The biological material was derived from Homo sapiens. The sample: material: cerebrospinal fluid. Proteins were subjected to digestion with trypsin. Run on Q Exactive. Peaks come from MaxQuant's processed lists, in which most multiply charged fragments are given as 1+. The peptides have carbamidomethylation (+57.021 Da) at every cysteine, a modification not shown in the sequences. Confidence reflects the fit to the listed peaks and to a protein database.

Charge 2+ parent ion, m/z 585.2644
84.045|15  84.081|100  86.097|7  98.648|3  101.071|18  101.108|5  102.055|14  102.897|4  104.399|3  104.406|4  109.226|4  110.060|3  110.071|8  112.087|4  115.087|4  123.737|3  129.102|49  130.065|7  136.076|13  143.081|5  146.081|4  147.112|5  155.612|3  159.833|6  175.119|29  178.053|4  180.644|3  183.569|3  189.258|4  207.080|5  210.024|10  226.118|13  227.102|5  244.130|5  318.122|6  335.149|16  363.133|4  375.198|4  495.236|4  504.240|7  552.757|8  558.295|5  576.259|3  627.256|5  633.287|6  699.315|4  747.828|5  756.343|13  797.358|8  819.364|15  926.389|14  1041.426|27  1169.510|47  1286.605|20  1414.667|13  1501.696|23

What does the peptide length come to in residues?
The peptide has 9 residues.

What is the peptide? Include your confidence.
{"KDEGLYECR": 0.99}

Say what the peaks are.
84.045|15 [immonium E-H2O]  84.081|100 [immonium K-NH3]  86.097|7 [immonium L/I]  98.648|3 [unassigned]  101.071|18 [unassigned]  101.108|5 [a1]  102.055|14 [immonium E]  102.897|4 [unassigned]  104.399|3 [unassigned]  104.406|4 [unassigned]  109.226|4 [unassigned]  110.060|3 [unassigned]  110.071|8 [unassigned]  112.087|4 [immonium R-NH3]  115.087|4 [unassigned]  123.737|3 [unassigned]  129.102|49 [unassigned]  130.065|7 [unassigned]  136.076|13 [immonium Y]  143.081|5 [unassigned]  146.081|4 [unassigned]  147.112|5 [unassigned]  155.612|3 [unassigned]  159.833|6 [unassigned]  175.119|29 [y1]  178.053|4 [unassigned]  180.644|3 [unassigned]  183.569|3 [unassigned]  189.258|4 [unassigned]  207.080|5 [unassigned]  210.024|10 [unassigned]  226.118|13 [b2-H2O]  227.102|5 [b2-NH3]  244.130|5 [b2]  318.122|6 [y2-NH3]  335.149|16 [y2]  363.133|4 [unassigned]  375.198|4 [unassigned]  495.236|4 [unassigned]  504.240|7 [unassigned]  552.757|8 [unassigned]  558.295|5 [unassigned]  576.259|3 [parent-H2O²⁺]  627.256|5 [y4]  633.287|6 [unassigned]  699.315|4 [unassigned]  747.828|5 [unassigned]  756.343|13 [unassigned]  797.358|8 [y6]  819.364|15 [unassigned]  926.389|14 [unassigned]  1041.426|27 [y8]  1169.510|47 [unassigned]  1286.605|20 [unassigned]  1414.667|13 [unassigned]  1501.696|23 [unassigned]

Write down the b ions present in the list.
b2.

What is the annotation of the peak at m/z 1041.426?
Ion y8 is the peak at m/z 1041.426: the last 8 residues (DEGLYECR), charge 1+.